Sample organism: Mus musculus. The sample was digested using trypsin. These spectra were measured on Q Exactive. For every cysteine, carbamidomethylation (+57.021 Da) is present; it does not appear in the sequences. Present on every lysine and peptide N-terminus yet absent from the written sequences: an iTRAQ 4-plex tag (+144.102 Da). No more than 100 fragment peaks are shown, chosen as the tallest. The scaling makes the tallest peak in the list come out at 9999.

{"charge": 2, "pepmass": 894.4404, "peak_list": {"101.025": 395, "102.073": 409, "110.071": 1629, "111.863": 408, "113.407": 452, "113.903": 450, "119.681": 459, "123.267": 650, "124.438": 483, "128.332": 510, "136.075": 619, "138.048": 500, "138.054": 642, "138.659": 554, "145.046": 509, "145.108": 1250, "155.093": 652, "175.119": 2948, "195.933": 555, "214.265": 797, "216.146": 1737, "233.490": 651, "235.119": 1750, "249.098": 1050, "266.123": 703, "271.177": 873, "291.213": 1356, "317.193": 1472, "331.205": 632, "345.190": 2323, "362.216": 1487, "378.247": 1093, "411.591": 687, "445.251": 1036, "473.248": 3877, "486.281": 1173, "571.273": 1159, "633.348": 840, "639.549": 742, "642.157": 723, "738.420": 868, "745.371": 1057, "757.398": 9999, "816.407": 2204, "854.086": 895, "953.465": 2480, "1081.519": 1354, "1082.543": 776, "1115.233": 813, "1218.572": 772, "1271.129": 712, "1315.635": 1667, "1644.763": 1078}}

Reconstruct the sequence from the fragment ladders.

Precursor neutral mass is 1786.866 Da (m/z 894.4404, charge state 2+).

y ions: C-terminus first, starting mass water plus a proton (19.018):
y1 175.119: +156.101 = R
y(n) 745.371: +570.252 = an unresolved gap
y(n) 816.407: +71.036 = A
y(n) 953.465: +137.058 = H
y(n) 1081.519: +128.054 = Q
y(n) 1218.572: +137.053 = H
y(n) 1315.635: +97.063 = P
Remainder from the last y ion to MH+: 472.24 = an unresolved gap

b ions, from the N-terminus, starting at a proton (1.007):
b1 216.146: +215.139 = A with the terminal +144.10
b2 345.190: +129.044 = E
b3 473.248: +128.058 = Q

Sequence with mass gaps: AEQPHQHA[570.252]R.

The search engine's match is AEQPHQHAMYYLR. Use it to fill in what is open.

MYYL accounts for the 570.252 gap (calc. 570.251).
Peptide mass: 1786.870 Da (calculated).

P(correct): 0.99
Peak annotations:
- y(1), 175.119
- y(5), 745.371
- y(6), 816.407
- y(7), 953.465
- y(8), 1081.519
- y(9), 1218.572
- y(10), 1315.635
- b(1), 216.146
- b(2), 345.190
- b(3), 473.248
- y(2)-17, 271.177
- a(2), 317.193
- a(3), 445.251
- int. PH, 235.119
- int. HQ, 266.123
- int. PHQHA, 571.273
- immonium H, 110.071
- immonium Y, 136.075
- cleaved tag, 145.108